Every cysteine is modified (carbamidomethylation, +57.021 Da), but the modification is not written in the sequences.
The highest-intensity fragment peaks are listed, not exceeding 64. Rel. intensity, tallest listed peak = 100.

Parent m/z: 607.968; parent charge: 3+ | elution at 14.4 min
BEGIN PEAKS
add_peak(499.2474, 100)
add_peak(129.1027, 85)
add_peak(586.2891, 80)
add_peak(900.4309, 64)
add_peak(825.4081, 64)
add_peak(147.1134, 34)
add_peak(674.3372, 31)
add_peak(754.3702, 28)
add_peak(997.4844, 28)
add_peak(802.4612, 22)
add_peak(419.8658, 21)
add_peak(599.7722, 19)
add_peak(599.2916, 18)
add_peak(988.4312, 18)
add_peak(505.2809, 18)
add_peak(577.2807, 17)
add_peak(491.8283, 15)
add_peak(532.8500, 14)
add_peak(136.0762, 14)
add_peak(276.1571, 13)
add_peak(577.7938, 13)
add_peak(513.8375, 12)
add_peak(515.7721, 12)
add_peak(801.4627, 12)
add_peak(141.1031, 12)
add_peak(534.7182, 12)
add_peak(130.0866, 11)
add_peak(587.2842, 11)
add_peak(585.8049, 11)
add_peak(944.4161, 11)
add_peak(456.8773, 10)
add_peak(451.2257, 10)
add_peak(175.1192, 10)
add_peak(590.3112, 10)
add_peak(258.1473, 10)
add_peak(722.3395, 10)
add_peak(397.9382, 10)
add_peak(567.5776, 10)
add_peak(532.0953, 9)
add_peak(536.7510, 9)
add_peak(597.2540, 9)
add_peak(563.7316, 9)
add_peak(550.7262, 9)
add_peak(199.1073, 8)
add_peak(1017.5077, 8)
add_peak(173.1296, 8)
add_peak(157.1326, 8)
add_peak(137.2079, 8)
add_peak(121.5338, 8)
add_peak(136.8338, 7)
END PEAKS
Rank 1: KQEEAPAAPPEPTAEEK
Probability: 0.99
Alternatives: none
Monoisotopic mass: 1820.8792 Da
Assignments: 147.1134 [y1 +K], 276.1571 [y2 +E], 577.2807 [y5 +TAE], 674.3372 [y6 +P], 900.4309 [y8 +PE], 997.4844 [y9 +P], 499.2474 [y9²⁺], 586.2891 [b5], 754.3702 [b7 +PA], 825.4081 [b8 +A], 129.1027 [y1-H2O], 130.0866 [y1-NH3], 258.1473 [y2-H2O], 199.1073 [internal PT]

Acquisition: Peptides were generated by digestion with trypsin. The peptide ions were fragmented by HCD; the mass spectrometer was LTQ Orbitrap Elite.